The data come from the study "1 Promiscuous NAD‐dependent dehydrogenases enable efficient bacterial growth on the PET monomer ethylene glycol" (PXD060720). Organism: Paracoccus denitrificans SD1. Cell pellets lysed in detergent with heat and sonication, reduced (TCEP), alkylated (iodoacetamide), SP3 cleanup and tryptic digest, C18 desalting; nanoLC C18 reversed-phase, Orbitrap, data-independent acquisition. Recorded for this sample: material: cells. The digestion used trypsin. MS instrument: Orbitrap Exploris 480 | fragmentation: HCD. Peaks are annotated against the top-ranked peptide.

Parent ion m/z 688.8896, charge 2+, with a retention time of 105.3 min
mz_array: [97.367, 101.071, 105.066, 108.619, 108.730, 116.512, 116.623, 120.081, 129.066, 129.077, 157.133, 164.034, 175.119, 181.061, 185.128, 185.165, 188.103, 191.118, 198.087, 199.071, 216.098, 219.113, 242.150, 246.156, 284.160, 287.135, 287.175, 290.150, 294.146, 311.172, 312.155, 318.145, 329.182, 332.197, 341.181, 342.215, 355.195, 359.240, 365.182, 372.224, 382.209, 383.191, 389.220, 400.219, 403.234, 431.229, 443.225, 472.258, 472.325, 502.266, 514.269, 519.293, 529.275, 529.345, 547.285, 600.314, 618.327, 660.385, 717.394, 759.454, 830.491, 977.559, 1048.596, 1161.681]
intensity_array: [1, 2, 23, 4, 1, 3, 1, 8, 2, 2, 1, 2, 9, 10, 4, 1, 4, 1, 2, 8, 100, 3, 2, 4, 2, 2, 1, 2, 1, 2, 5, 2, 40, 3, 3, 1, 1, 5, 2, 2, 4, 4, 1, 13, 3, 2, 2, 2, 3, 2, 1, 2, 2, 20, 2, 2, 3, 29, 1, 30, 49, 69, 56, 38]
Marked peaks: [(175.119, "y1"), (246.156, "y2"), (359.240, "y3"), (472.325, "y4"), (529.345, "y5"), (660.385, "y6"), (759.454, "y7"), (830.491, "y8"), (977.559, "y9"), (1048.596, "y10"), (1161.681, "y11"), (216.098, "b2"), (329.182, "b3"), (400.219, "b4"), (547.285, "b5"), (618.327, "b6"), (717.394, "b7"), (342.215, "y3-NH3"), (198.087, "b2-H2O"), (199.071, "b2-NH3"), (311.172, "b3-H2O"), (312.155, "b3-NH3"), (382.209, "b4-H2O"), (383.191, "b4-NH3"), (529.275, "b5-H2O"), (600.314, "b6-H2O"), (188.103, "a2"), (372.224, "a4"), (519.293, "a5"), (157.133, "internal LA-CO"), (185.128, "internal LA"), (191.118, "internal AF-CO"), (219.113, "internal AF"), (242.150, "internal QL"), (290.150, "internal AFA"), (332.197, "internal LAF"), (389.220, "internal AFAV"), (403.234, "internal LAFA"), (101.071, "imm(Q)"), (120.081, "imm(F)")]
Ranked matches:
  SQLAFAVMGLLAR | near certain, 99%
Modified residues: none | Molecular formula: C62H105N17O16S | Calculated monoisotopic mass: 1375.7646 Da | Bond coverage: 11 of 12 | Protein: Oligopeptide/dipeptide ABC transporter, ATPase subunit (Pden_1325, A1B1N6) | Species: Paracoccus denitrificans | Neutral mass: 1375.765 Da | Order not shown by the fragments: S1-Q2